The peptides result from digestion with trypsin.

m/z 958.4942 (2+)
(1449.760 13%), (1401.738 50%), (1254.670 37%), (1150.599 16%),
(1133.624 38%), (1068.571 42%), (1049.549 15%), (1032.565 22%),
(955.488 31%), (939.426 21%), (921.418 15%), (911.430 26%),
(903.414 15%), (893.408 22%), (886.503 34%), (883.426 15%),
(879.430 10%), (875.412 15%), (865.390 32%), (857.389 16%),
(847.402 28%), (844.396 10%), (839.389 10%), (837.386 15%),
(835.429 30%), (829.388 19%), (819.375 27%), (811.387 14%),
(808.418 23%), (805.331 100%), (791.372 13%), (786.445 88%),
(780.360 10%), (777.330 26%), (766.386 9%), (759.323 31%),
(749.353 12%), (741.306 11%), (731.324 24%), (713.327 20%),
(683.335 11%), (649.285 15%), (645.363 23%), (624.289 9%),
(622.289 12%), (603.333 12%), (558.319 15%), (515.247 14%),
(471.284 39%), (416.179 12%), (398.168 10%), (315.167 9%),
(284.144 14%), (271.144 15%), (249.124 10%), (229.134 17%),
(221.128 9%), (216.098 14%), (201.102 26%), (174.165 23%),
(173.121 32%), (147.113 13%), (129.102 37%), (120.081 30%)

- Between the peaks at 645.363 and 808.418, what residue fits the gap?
  Gap: 163.055 | Match: tyrosine (Y) | Residue mass: 163.063

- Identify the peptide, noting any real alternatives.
  AESQVFSVLFYSSPNLK (confident, 99%)

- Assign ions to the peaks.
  [(120.081, "imm. F"), (129.102, "y1-H2O"), (147.113, "y1"), (315.167, "int. SQV"), (398.168, "b4-H2O"), (416.179, "b4"), (515.247, "b5"), (558.319, "y5"), (645.363, "y6"), (731.324, "b7-H2O"), (749.353, "b7"), (808.418, "y7"), (955.488, "y8"), (1068.571, "y9"), (1150.599, "y10-NH3"), (1254.670, "y11"), (1401.738, "y12")]

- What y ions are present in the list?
  y1, y5, y6, y7, y8, y9, y11 and y12.

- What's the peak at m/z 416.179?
  Peak at m/z 416.179, assigned b4: the first 4 residues (AESQ), charge 1+.

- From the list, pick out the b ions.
  b4, b5 and b7.

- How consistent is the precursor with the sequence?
  theoretical_mz=958.4936; error=+0.6 ppm.